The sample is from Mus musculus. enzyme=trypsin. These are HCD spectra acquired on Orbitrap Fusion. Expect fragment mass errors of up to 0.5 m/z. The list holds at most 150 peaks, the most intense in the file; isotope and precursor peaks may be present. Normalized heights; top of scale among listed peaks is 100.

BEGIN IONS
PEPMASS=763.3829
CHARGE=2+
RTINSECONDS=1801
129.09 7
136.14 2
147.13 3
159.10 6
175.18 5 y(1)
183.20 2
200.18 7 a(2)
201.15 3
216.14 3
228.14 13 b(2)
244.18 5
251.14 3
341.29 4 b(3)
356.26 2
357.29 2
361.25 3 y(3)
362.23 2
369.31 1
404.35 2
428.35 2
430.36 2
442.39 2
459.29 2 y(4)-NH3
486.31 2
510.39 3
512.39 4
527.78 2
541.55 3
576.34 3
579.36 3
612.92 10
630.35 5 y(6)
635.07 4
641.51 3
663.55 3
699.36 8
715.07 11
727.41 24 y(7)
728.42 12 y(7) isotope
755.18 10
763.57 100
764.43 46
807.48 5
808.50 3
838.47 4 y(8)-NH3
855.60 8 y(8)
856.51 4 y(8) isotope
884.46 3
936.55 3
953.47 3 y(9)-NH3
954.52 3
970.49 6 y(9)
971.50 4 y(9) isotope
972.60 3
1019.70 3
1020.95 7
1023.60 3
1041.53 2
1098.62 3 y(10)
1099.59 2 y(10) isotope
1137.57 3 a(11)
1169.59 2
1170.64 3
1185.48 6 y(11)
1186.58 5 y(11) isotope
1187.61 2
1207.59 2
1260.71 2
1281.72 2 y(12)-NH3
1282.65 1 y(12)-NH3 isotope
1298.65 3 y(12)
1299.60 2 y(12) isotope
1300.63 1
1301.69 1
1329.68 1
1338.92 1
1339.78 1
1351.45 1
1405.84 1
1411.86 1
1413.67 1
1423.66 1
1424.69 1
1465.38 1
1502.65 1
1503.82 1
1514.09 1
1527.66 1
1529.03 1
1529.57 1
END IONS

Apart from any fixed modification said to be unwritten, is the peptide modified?
No.

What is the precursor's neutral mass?
1524.751 Da [(m/z − 1.00728) × 2].

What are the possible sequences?
1) LNLSQDQPPGDSVR: 0.99

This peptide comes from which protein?
Centromere protein J (Cpap, A0A2R8VK38), residues 180 to 193.